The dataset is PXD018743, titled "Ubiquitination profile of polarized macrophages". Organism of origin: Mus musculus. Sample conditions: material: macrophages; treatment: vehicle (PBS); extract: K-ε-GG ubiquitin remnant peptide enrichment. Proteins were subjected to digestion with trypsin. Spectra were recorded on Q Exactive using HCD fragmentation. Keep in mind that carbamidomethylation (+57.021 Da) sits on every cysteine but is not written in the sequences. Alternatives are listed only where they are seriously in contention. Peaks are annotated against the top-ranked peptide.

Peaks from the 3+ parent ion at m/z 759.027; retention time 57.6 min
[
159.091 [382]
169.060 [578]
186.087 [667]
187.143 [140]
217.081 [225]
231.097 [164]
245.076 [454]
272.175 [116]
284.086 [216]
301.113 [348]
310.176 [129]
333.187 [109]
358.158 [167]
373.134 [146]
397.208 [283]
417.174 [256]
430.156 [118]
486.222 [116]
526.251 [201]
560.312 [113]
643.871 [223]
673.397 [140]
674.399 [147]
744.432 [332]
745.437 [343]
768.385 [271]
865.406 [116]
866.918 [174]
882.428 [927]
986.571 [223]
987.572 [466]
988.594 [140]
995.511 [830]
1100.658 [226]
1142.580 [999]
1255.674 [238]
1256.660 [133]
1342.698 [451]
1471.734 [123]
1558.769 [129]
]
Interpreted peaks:
  310.176 y2 +YK
  397.208 y3 +S
  526.251 y4 +E
  768.385 y5 +K[GG]
  882.428 y6 +N
  995.511 y7 +I
  1142.580 y8 +F
  1255.674 y9 +L
  1342.698 y10 +S
  1471.734 y11 +E
  1558.769 y12 +S
  866.918 y14(2+) +SS
  186.087 b2 +GQ
  301.113 b3 +D
  430.156 b4 +E
  865.406 y6-NH3
  169.060 b2-NH3
  284.086 b3-NH3
  217.081 internal SE
  245.076 internal DE
  358.158 internal DEL
  373.134 internal QDE
Rank 1: GQDELSSSESLFINK[GG]ESYK
Est. probability: 99%
Next best: none found
Modifications: a diglycine remnant of ubiquitin on K15 | Calculated monoisotopic mass: 2274.0652 Da | Intensity explained: 67% | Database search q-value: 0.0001 | Neutral mass: 2274.059 Da